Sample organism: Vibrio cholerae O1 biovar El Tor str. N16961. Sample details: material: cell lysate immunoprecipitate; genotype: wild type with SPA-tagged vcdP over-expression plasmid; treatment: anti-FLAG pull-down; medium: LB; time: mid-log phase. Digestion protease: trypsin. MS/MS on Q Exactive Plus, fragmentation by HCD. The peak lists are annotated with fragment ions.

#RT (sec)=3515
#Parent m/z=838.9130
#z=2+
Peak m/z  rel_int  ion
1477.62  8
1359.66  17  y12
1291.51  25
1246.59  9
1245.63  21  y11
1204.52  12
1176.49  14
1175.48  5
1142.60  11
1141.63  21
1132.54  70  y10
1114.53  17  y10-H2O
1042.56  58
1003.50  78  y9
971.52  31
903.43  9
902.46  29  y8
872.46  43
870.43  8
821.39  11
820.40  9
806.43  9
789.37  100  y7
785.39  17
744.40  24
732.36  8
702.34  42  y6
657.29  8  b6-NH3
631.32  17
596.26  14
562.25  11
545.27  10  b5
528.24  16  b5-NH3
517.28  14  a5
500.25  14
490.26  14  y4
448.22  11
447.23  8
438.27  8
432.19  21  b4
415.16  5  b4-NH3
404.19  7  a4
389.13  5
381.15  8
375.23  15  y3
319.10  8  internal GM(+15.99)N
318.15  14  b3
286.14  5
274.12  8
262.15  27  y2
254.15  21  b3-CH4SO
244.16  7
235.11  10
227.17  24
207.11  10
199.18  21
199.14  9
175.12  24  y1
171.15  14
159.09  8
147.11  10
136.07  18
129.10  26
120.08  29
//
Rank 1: LGM(+15.99)NLETISPDDLSR
Certainty: confident, 99%
Competing matches: none
Precursor mass error: +1.6 ppm
Intensity explained: 48%
Backbone bonds with an ion: 11 of 14
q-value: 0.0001
Protein: Ribosomal protein S6 modification protein-related protein (VC_2333, Q9KPN3)